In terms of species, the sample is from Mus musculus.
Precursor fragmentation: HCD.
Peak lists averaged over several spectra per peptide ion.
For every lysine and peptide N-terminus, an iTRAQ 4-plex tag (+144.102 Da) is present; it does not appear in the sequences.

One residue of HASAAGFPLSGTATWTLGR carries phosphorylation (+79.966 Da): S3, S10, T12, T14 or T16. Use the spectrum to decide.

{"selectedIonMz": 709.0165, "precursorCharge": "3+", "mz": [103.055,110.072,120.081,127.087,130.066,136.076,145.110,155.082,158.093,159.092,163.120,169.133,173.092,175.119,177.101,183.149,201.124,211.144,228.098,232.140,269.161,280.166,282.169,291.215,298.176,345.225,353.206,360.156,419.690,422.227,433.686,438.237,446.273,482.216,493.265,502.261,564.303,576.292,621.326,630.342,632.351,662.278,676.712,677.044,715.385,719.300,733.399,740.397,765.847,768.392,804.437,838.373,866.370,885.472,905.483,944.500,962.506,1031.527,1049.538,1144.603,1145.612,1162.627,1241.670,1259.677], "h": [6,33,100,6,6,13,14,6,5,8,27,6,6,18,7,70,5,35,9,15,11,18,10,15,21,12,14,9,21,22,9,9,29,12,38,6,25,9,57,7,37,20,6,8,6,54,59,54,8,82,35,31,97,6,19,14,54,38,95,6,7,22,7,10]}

Looking at b6 at 719.300, b7 at 866.370 and y10 at 1049.538, the match is with S3, not with S10. A modification at S3 accounts for b6 at 719.300, b7 at 866.370 and y10 at 1049.538, whereas one at T12 does not. b6 at 719.300, y6 at 733.399 and y10 at 1049.538 can be matched with the modification on S3, but not with it on T14. Modification site S3, peptide HAS(ph)AAGFPLSGTATWTLGR.

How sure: almost certain, 99%
Peak identities:
175.119	y1
232.140	y2
345.225	y3
446.273	y4
632.351	y5
733.399	y6
804.437	y7
905.483	y8
962.506	y9
1049.538	y10
1162.627	y11
1259.677	y12
630.342	y12^2
282.169	b1
353.206	b2
662.278	b5
719.300	b6
360.156	b6^2
866.370	b7
433.686	b7^2
482.216	b8^2
158.093	y1-NH3
715.385	y6-H2O
944.500	y9-H2O
1031.527	y10-H2O
1144.603	y11-H2O
1241.670	y12-H2O
422.227	b3-H3PO4
493.265	b4-H3PO4
564.303	b5-H3PO4
621.326	b6-H3PO4
768.392	b7-H3PO4
838.373	a7
155.082	int TA-H2O
173.092	int TA
183.149	int PL-CO
201.124	int LS
211.144	int PL
280.166	int PLS-H2O
298.176	int PLS
502.261	int TWTL
110.072	immonium H
120.081	immonium F
159.092	immonium W
145.110	whole tag
1145.612	y11-H2O isotope